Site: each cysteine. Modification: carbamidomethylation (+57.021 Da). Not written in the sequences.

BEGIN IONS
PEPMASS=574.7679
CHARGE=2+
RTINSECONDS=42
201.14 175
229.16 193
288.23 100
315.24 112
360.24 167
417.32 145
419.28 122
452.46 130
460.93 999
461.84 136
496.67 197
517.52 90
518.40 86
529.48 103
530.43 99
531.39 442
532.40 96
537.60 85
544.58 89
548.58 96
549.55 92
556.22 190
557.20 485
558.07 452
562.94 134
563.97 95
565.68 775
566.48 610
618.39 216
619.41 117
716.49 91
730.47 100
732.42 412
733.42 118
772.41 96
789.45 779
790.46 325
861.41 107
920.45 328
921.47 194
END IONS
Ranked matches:
#1 DLMGNSNELR: 99%
Mass error: -6.9 ppm; Measured neutral mass: 1147.521 Da
Annotation:
a2: 201.14
b2: 229.16
y2: 288.23
b3: 360.24
y3 or b4: 417.32
y8++: 460.93
y9++: 517.52
y4: 531.39
y4 13C: 532.40
parent-H2O++: 565.68
y5: 618.39
y5 13C: 619.41
y6: 732.42
y6 13C: 733.42
y7-NH3: 772.41
y7: 789.45
y7 13C: 790.46
b8: 861.41
y8: 920.45
y8 13C: 921.47

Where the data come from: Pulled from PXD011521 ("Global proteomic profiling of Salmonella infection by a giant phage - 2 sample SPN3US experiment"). Digestion was done with trypsin. Instrument of acquisition: LTQ Orbitrap Velos. Fragment m/z values are accurate only to about 0.5.